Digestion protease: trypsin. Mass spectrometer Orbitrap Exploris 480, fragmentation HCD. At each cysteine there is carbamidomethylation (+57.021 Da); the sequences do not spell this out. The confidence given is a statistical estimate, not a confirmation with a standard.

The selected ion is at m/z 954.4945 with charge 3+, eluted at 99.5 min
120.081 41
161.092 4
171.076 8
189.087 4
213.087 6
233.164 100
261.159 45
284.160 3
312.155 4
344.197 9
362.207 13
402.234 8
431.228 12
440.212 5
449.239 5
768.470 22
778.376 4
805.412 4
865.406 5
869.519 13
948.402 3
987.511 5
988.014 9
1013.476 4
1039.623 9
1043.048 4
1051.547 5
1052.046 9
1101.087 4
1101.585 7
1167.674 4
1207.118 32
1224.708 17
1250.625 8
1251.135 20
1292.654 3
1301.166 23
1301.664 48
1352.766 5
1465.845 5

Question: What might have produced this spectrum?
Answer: FITSPDVQSEYELQGGAGLTPLRPSAK
Conf.: confident

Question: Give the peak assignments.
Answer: 402.23 = y4 | 768.47 = y7 | 869.52 = y8 | 1039.62 = y10 | 1167.67 = y12 | 1224.71 = y13 | 1352.77 = y14 | 1465.85 = y15 | 987.51 = y19 2+ | 1051.55 = y20 2+ | 1101.09 = y21 2+ | 1207.12 = y23 2+ | 1250.63 = y24 2+ | 1301.17 = y25 2+ | 261.16 = b2 | 362.21 = b3 | 449.24 = b4 | 1292.65 = y25-NH3 2+ | 344.20 = b3-H2O | 431.23 = b4-H2O | 233.16 = a2 | 161.09 = int TS-CO | 171.08 = int TS-H2O | 189.09 = int TS | 213.09 = int PD | 312.16 = int PDV | 440.21 = int PDVQ | 120.08 = imm F | 988.01 = y19 2+ 13C | 1052.05 = y20 2+ 13C | 1101.59 = y21 2+ 13C | 1251.14 = y24 2+ 13C | 1301.66 = y25 2+ 13C

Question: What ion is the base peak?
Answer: The peak at m/z 233.164 comes from a2, that is, the first 2 residues (FI), charge 1+, minus CO.

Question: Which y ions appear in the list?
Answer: y4, y7, y8, y10, y12, y13, y14, y15, y19, y20, y21, y23, y24 and y25.

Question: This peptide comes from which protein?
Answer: Substrate-binding protein of ABC transporter (pRL110488, Q1M5P8, Rhizobium johnstonii), residues 309 to 335 (other genes whose proteins hold it: 14).